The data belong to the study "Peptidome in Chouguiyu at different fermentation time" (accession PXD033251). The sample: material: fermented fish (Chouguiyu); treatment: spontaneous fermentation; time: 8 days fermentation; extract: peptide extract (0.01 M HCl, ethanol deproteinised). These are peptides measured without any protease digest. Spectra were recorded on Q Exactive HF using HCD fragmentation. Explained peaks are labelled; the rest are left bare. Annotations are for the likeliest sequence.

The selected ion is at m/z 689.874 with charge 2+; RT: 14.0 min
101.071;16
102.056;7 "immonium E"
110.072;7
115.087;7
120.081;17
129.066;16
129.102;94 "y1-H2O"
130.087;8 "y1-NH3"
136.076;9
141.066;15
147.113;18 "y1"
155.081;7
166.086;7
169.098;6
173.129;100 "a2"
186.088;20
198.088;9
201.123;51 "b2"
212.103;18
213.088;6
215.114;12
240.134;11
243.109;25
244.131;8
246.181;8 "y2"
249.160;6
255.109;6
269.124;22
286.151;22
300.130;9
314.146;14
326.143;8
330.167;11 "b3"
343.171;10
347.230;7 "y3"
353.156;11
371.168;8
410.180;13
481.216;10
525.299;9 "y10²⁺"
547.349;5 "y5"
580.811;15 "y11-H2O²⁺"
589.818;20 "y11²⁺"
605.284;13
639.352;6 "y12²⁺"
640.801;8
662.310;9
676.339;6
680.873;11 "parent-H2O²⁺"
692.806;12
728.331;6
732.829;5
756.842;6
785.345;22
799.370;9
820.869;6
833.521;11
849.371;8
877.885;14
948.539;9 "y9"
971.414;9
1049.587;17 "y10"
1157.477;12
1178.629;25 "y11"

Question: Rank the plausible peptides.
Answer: {"TVETDTGKTVTVK": "almost certain"}

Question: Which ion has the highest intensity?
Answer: mz=173.129; ion=a2; description=the first 2 residues (TV), charge 1+, minus CO